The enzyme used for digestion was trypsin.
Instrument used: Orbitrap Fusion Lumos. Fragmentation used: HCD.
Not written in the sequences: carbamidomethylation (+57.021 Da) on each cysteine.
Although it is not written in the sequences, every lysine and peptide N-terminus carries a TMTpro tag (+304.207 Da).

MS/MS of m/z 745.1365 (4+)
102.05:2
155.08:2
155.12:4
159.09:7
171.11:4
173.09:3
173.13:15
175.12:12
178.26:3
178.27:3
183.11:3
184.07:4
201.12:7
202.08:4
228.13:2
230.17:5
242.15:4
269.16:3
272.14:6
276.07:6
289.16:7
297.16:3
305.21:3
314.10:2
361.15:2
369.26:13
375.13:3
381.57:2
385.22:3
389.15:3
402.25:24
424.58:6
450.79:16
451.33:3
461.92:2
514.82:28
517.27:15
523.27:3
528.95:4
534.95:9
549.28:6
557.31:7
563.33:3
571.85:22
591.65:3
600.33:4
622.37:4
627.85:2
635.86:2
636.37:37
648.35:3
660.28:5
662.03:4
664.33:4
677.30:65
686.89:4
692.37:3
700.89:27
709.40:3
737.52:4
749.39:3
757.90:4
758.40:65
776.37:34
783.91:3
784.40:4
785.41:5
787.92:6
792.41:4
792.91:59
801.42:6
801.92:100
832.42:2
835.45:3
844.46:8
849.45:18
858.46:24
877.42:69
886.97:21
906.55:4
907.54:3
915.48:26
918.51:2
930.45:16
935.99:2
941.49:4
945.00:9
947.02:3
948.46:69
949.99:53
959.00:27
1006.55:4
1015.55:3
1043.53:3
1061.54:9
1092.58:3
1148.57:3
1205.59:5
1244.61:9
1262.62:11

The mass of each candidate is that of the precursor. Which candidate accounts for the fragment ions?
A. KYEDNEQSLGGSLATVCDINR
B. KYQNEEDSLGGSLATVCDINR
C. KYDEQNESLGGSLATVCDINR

B, KYQNEEDSLGGSLATVCDINR. In terms of matched b and y ions, the counts are 22 for A, 25 for B and 22 for C.

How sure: 0.99
Assignments:
m/z 102.05: imm E
m/z 155.08: int(AT-18)
m/z 171.11: int(LG)
m/z 173.09: int(AT)
m/z 173.13: int(SL-28)
m/z 175.12: y(1)
m/z 183.11: int(SL-18)
m/z 184.07: int(GGS-18)
m/z 201.12: int(SL)
m/z 202.08: int(GGS)
m/z 228.13: int(IN)
m/z 272.14: y(2)-17
m/z 276.07: int(CD)
m/z 289.16: y(2)
m/z 305.21: intact tag
m/z 361.15: int(TVC)
m/z 369.26: b(1)^2+
m/z 375.13: int(VCD)
m/z 385.22: y(3)-17
m/z 389.15: int(CDI)
m/z 402.25: y(3)
m/z 450.79: b(2)^2+
m/z 514.82: b(3)^2+
m/z 517.27: y(4)
m/z 563.33: b(4)-17^2+
m/z 571.85: b(4)^2+
m/z 627.85: b(5)-17^2+
m/z 636.37: b(5)^2+
m/z 660.28: y(5)-17
m/z 677.30: y(5)
m/z 692.37: b(6)-17^2+
m/z 700.89: b(6)^2+
m/z 737.52: b(1)
m/z 749.39: b(7)-18^2+
m/z 758.40: b(7)^2+
m/z 776.37: y(6)
m/z 792.91: b(8)-18^2+
m/z 801.92: b(8)^2+
m/z 849.45: b(9)-18^2+
m/z 858.46: b(9)^2+
m/z 877.42: y(7)
m/z 886.97: b(10)^2+
m/z 915.48: b(11)^2+
m/z 930.45: y(8)-18
m/z 948.46: y(8)
m/z 949.99: b(12)-18^2+
m/z 959.00: b(12)^2+
m/z 1043.53: y(9)-18
m/z 1061.54: y(9)
m/z 1092.58: b(15)-18^2+
m/z 1148.57: y(10)
m/z 1205.59: y(11)
m/z 1244.61: y(12)-18
m/z 1262.62: y(12)
Probable second peptide in the scan: M(+15.99)PDPAWDWQHVGPGYR, 3+, precursor 744.69. Ions: y(5) 549.28, y(6) 648.35, b(3) 664.33, y(7) 785.41, b(5) 832.42